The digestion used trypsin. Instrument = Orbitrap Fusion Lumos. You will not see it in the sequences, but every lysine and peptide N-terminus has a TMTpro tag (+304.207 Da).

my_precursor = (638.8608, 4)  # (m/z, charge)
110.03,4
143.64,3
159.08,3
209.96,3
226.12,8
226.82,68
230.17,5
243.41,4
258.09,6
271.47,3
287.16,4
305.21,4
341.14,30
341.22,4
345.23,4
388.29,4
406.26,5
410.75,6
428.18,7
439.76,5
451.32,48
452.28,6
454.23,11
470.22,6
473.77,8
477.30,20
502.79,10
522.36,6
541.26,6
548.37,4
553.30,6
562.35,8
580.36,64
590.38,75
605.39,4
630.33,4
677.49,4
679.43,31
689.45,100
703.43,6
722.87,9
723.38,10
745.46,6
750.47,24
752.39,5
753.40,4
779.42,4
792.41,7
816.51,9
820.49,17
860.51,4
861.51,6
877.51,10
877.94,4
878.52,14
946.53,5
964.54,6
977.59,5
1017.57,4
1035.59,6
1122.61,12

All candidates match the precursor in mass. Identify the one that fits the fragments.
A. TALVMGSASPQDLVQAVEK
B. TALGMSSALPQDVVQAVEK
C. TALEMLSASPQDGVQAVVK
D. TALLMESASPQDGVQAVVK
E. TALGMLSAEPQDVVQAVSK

A; TALVMGSASPQDLVQAVEK. b and y ions with a match: 15 for A, 10 for B, 4 for C, 4 for D and 4 for E.

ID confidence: 99%
Marked peaks: internal SA = 159.08, internal PQ = 226.12, cleaved tag = 305.21, internal PQD = 341.14, internal LVQ = 341.22, b1 = 406.26, internal SPQD = 428.18, y1 = 451.32, internal PQDL = 454.23, b2 = 477.30, internal PQDLV = 553.30, y2-H2O = 562.35, y2 = 580.36, b3 = 590.38, y3 = 679.43, b4 = 689.45, y4 = 750.47, b5 = 820.49, y5-H2O = 860.51, b6 = 877.51, y5 = 878.52, b7-H2O = 946.53, b7 = 964.54, y6 = 977.59, b8-H2O = 1017.57, b8 = 1035.59, b9 = 1122.61